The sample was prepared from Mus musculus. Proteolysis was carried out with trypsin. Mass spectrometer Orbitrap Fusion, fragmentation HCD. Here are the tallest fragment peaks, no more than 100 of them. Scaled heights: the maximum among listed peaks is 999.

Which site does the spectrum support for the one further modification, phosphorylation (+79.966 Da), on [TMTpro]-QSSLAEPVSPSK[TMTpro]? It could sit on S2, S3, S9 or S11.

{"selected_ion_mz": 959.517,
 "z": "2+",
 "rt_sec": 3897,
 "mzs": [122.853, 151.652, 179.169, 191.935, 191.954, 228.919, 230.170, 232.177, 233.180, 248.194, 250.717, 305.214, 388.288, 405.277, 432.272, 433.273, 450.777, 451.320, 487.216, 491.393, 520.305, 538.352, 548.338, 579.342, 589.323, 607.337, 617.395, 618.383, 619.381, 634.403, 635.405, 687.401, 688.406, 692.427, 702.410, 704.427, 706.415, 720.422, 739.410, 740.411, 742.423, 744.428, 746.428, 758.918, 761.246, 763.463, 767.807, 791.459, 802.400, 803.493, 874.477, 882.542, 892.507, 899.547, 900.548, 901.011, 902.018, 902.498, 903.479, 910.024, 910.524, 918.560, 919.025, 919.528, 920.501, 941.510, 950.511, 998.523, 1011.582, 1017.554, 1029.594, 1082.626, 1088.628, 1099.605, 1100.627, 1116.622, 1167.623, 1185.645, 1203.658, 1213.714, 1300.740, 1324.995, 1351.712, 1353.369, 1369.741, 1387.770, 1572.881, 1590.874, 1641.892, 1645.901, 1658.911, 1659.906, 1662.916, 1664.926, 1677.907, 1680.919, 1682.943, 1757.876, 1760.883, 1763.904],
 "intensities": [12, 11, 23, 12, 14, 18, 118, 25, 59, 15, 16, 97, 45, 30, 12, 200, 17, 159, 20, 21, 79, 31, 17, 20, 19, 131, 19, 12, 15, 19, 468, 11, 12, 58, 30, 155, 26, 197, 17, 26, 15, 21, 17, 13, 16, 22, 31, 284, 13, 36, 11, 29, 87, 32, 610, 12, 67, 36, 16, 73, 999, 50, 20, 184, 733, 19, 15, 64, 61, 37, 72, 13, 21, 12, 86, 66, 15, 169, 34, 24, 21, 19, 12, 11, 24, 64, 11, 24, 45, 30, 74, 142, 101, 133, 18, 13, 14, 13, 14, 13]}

y(2) at 538.352 and y(3) at 635.405 will fit S9 but will not fit S11. Supporting ion data: b(4) at 720.422, b(5) at 791.459 and b(6) at 920.501. Fit: S9, not S3. Checked against b(4) at 720.422, b(5) at 791.459 and b(6) at 920.501: S9 fits, no fit for S2. Modification site S9, peptide [TMTpro]-QSSLAEPVS[Phospho]PSK[TMTpro].

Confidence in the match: 0.99
Peak annotations:
910.524,parent-H3PO4²⁺
920.501,b(6)
900.548,y(6)-H3PO4
635.405,y(3)
791.459,b(5)
433.273,b(1)
720.422,b(4)
1185.645,b(9)-H3PO4
451.320,y(1)
704.427,y(4)-H3PO4
607.337,b(3)
305.214,whole tag
892.507,a(6)
1100.627,y(8)-H3PO4
520.305,b(2)
1029.594,y(7)-H3PO4
1116.622,b(8)
1387.770,y(11)-H3PO4
998.523,y(6)
692.427,a(4)
1017.554,b(7)
803.493,y(5)-H3PO4
902.498,b(6)-H2O
538.352,y(2)
702.410,b(4)-H2O
405.277,a(1)
1369.741,b(11)-H3PO4
1213.714,y(9)-H3PO4
763.463,a(5)
1088.628,a(8)
1300.740,y(10)-H3PO4
579.342,a(3)
617.395,y(3)-H2O
589.323,b(3)-H2O
450.777,y(6)-H3PO4²⁺
903.479,b(6)-NH3
950.511,parent-H2O²⁺
802.400,y(4)
1099.605,b(8)-NH3
618.383,y(3)-NH3